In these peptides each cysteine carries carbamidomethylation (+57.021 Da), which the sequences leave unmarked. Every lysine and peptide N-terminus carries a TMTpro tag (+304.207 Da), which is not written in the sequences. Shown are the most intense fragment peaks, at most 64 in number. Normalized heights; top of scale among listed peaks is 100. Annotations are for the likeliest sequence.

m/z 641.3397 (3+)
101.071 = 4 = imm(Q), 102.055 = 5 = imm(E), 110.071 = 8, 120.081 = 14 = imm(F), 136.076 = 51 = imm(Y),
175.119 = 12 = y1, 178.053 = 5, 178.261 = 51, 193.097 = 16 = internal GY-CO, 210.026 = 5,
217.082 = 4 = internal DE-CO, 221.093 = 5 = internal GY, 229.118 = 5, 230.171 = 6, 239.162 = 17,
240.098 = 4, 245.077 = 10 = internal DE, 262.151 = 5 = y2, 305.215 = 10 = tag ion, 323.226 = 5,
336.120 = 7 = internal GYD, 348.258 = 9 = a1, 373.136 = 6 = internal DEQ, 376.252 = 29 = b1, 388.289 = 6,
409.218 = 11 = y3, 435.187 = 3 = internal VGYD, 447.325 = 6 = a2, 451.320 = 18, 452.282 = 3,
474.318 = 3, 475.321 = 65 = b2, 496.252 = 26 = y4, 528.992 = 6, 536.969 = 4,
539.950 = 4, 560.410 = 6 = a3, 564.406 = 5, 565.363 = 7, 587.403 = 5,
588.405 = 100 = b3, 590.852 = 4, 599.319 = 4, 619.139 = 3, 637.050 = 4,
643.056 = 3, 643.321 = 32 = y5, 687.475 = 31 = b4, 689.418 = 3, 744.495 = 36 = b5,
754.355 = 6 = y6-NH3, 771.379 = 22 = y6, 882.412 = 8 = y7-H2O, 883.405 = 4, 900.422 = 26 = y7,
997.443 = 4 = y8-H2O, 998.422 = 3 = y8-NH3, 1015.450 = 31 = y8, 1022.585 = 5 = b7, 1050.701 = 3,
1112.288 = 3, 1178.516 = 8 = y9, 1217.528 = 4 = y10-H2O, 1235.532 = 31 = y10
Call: AVLVGYDEQFSFSR
Certainty: very strong, 99%
Modifications: only the fixed ones | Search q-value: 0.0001 | Taxon: Mus musculus

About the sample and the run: The sample was obtained from Mus musculus. Recorded for this sample: material: heart. Proteolysis was carried out with trypsin. Run on Orbitrap Fusion Lumos, fragmented with HCD.